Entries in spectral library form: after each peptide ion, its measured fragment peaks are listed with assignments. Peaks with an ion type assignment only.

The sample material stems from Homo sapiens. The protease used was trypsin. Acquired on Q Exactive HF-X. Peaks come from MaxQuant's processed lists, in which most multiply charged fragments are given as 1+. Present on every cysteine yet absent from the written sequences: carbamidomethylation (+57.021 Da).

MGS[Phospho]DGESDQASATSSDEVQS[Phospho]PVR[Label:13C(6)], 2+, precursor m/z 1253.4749
  m=377.260;h=961 [y3]
  m=446.282;h=294 [y4-H3PO4]
  m=544.257;h=246 [y4]
  m=559.182;h=636 [b6-H3PO4]
  m=574.341;h=372 [y5-H3PO4]
  m=646.217;h=210 [b7-H3PO4]
  m=672.326;h=125 [y5]
  m=673.413;h=138 [y6-H3PO4]
  m=761.243;h=302 [b8-H3PO4]
  m=771.382;h=173 [y6]
  m=775.383;h=249 [y15-H3PO4(2+)]
  m=802.454;h=198 [y7-H3PO4]
  m=889.297;h=441 [b9-H3PO4]
  m=900.438;h=196 [y7]
  m=960.331;h=679 [b10-H3PO4]
  m=1004.511;h=314 [y9-H3PO4]
  m=1015.455;h=176 [y8]
  m=1047.380;h=126 [b11-H3PO4]
  m=1091.548;h=698 [y10-H3PO4]
  m=1102.492;h=474 [y9]
  m=1118.419;h=252 [b12-H3PO4]
  m=1171.500;h=172 [y10-H2O]
  m=1189.522;h=828 [y10]
  m=1192.594;h=795 [y11-H3PO4]
  m=1219.461;h=205 [b13-H3PO4]
  m=1263.642;h=660 [y12-H3PO4]
  m=1290.564;h=1000 [y11]
  m=1350.660;h=955 [y13-H3PO4]
  m=1361.621;h=604 [y12]
  m=1421.707;h=612 [y14-H3PO4]
  m=1430.604;h=168 [y13-H2O]
  m=1448.638;h=824 [y13]
  m=1519.678;h=473 [y14]
  m=1549.736;h=235 [y15-H3PO4]
  m=1630.727;h=247 [y15-NH3]
  m=1664.757;h=161 [y16-H3PO4]
  m=1751.806;h=427 [y17-H3PO4]
  m=1762.749;h=164 [y16]
  m=1849.812;h=183 [y17]
Estimated probability: 0.98

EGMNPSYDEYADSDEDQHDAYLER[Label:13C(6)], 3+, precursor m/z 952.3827
  m=245.076;h=49 [internal-DE]
  m=246.090;h=65 [internal-MN]
  m=300.103;h=148 [b3-H2O]
  m=318.111;h=63 [b3]
  m=408.140;h=62 [internal-YDE]
  m=414.146;h=89 [b4-H2O]
  m=423.263;h=53 [y3]
  m=432.152;h=62 [b4]
  m=463.182;h=140 [internal-PSYD]
  m=586.330;h=99 [y4]
  m=592.228;h=51 [internal-PSYDE]
  m=657.368;h=170 [y5]
  m=772.398;h=134 [y6]
  m=826.343;h=46 [y14-H2O(2+)]
  m=909.451;h=196 [y7]
  m=1037.513;h=150 [y8]
  m=1038.917;h=219 [y17(2+)]
  m=1120.454;h=284 [y18(2+)]
  m=1152.541;h=73 [y9]
  m=1155.465;h=58 [y19-NH3(2+)]
  m=1163.984;h=112 [y19(2+)]
  m=1203.490;h=115 [y20-H2O(2+)]
  m=1203.976;h=58 [y20-NH3(2+)]
  m=1212.505;h=387 [y20(2+)]
  m=1281.572;h=85 [y10]
  m=1483.643;h=395 [y12]
  m=1598.674;h=268 [y13]
  m=1669.722;h=114 [y14]
  m=1832.766;h=323 [y15]
  m=1943.798;h=103 [y16-H2O]
  m=1961.809;h=192 [y16]
  m=2423.984;h=1000 [y20]
Estimated probability: 0.99